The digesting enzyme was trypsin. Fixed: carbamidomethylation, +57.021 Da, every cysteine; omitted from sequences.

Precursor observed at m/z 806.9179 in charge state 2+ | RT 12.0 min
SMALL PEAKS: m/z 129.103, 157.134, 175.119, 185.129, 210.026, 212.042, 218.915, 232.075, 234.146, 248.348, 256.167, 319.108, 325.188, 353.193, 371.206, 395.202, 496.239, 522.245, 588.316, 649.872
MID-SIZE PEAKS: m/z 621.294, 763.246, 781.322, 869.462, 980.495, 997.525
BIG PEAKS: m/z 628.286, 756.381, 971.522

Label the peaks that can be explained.
234.15	y2
371.21	y3
628.29	y5
756.38	y6
869.46	y7
997.53	y8
185.13	b2
256.17	b3
129.10	y1-H2O
353.19	y3-H2O
980.50	y8-NH3
157.13	a2
232.08	internal AC
319.11	internal ACS

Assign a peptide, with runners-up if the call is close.
AIACSLQIKPCHSK
Assignment confidence: firm, 99%

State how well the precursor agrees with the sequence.
The theoretical value, m/z 806.9185, yields a relative error of -0.8 ppm.

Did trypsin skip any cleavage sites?
No site was missed.

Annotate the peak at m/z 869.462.
Peak at m/z 869.462, assigned y7: the last 7 residues (IKPCHSK), charge 1+.

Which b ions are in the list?
b2 and b3.